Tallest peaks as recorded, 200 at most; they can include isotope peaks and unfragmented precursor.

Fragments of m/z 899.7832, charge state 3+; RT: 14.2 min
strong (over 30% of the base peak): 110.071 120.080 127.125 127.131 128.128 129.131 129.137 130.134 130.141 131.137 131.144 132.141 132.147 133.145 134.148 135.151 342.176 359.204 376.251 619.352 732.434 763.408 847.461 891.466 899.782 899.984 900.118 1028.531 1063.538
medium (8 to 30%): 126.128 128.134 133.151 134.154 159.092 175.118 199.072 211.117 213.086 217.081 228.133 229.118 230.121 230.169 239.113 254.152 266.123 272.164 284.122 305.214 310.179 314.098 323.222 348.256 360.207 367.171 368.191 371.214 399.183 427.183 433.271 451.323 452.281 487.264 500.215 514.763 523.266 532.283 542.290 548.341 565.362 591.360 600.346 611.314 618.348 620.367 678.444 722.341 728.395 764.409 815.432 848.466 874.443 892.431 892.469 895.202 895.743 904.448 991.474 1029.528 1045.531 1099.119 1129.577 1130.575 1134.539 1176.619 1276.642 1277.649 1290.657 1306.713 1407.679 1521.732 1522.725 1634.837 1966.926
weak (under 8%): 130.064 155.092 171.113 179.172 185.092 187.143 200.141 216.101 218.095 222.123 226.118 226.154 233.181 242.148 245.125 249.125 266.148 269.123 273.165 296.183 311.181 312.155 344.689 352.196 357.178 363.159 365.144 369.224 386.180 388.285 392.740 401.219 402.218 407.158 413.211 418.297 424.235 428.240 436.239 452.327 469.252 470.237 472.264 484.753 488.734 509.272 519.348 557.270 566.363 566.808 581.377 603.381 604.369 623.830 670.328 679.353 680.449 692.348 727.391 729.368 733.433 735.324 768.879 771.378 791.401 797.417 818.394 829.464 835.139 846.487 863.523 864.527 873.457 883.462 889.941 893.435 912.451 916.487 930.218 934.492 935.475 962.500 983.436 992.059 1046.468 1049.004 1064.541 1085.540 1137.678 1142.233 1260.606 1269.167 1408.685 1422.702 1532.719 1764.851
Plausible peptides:
#1 (tmtpro)-AGWLDSELNMFTHQYLQPSR (confident, 99%)
Calculated mass: 2696.3342 Da | Precursor error: -2.4 ppm | Matched intensity: 67% | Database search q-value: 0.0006 | Protein's organism: Homo sapiens
Annotation:
* 175.118 = y1
* 359.204 = y3
* 487.264 = y4
* 600.346 = y5
* 763.408 = y6
* 891.466 = y7
* 1028.531 = y8
* 514.763 = y8^2
* 1129.577 = y9
* 1276.642 = y10
* 1407.679 = y11
* 1521.732 = y12
* 376.251 = b1
* 433.271 = b2
* 619.352 = b3
* 732.434 = b4
* 847.461 = b5
* 934.492 = b6
* 1063.538 = b7
* 1176.619 = b8
* 1290.657 = b9
* 245.125 = y2-NH3
* 342.176 = y3-NH3
* 469.252 = y4-H2O
* 470.237 = y4-NH3
* 873.457 = y7-H2O
* 874.443 = y7-NH3
* 916.487 = b6-H2O
* 1045.531 = b7-H2O
* 348.256 = a1
* 591.360 = a3
* 899.782 = parent^3
* 185.092 = int(PS)
* 199.072 = int(SE-H2O)
* 200.141 = int(LN-CO)
* 211.117 = int(TH-CO)
* 217.081 = int(SE)
* 226.118 = int(QP)
* 228.133 = int(LN)
* 229.118 = int(LD)
* 239.113 = int(TH)
* 242.148 = int(LQ)
* 249.125 = int(FT)
* 266.123 = int(HQ)
* 357.178 = int(ELN)
* 367.171 = int(THQ)
* 386.180 = int(FTH)
* 110.071 = H immonium
* 120.080 = F immonium
* 159.092 = W immonium
* 305.214 = intact tag
* 126.128 = reporter
* 127.125 = reporter
* 127.131 = reporter
* 128.128 = reporter
* 128.134 = reporter
* 129.131 = reporter
* 129.137 = reporter
* 130.134 = reporter
* 130.141 = reporter
* 131.137 = reporter
* 131.144 = reporter
* 132.141 = reporter
* 132.147 = reporter
* 133.145 = reporter
* 133.151 = reporter
* 134.148 = reporter
* 134.154 = reporter
* 135.151 = reporter
* 360.207 = y3 M+1
* 733.433 = b4 M+1
* 764.409 = y6 M+1
* 848.466 = b5 M+1
* 892.469 = y7 M+1
* 900.118 = parent^3 M+1
* 1029.528 = y8 M+1
* 1064.541 = b7 M+1
* 1130.575 = y9 M+1
* 1277.649 = y10 M+1
* 1408.685 = y11 M+1
* 1522.725 = y12 M+1

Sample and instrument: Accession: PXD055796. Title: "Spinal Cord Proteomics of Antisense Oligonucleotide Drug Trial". Source species: Homo sapiens. Experimental condition: run type: fraction series; material: spinal cord tissue; extract: high-pH reversed-phase peptide fraction; fraction: 06. Proteins were proteolysed with trypsin. For these measurements the instrument was Orbitrap Astral and fragmentation was done by HCD.